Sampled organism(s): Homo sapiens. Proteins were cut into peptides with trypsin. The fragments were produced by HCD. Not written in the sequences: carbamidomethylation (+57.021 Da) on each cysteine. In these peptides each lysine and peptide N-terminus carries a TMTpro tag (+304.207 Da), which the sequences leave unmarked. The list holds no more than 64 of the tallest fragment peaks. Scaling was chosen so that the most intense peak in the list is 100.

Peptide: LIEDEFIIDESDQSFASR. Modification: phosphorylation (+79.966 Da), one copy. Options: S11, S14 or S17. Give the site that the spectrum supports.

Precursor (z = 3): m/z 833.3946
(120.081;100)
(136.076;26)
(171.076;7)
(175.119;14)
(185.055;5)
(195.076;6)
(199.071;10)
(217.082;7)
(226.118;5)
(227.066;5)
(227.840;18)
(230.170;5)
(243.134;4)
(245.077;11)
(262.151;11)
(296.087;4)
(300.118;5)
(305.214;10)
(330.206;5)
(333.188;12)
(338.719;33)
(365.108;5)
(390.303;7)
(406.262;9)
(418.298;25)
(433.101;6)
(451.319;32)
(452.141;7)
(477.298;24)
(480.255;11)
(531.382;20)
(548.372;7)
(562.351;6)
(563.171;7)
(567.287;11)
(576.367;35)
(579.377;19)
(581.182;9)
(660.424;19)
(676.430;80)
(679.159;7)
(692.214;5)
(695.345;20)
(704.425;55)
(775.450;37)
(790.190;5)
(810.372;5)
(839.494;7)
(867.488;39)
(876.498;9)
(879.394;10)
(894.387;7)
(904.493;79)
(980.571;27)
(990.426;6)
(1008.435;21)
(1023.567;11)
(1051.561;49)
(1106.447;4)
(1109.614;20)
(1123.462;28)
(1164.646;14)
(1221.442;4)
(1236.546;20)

The site is S11, and the peptide is written LIEDEFIIDES[Phospho]DQSFASR. y5 at 567.287, y6 at 695.345 and y7 at 810.372 will fit S11 but will not fit S14. The fragment evidence, y3 at 333.188, y5 at 567.287 and y6 at 695.345, agrees with S11 but not with S17.

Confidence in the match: very strong, 99%
Peak assignments: imm. F = 120.081, y1 = 175.119, int. ED-CO = 217.082, int. ED-H2O = 227.066, int. IE = 243.134, int. ED = 245.077, y2 = 262.151, tag ion = 305.214, y3 = 333.188, a1 = 390.303, b1 = 418.298, y4 = 480.255, b2 = 531.382, y5 = 567.287, b3 = 660.424, y6 = 695.345, b4 = 775.450, y7 = 810.372, a5 = 876.498, y8-H3PO4 = 879.394, b5 = 904.493, y9-H3PO4 = 1008.435, a6 = 1023.567, b6 = 1051.561, y10-H3PO4 = 1123.462, b7 = 1164.646, y10 = 1221.442, y11-H3PO4 = 1236.546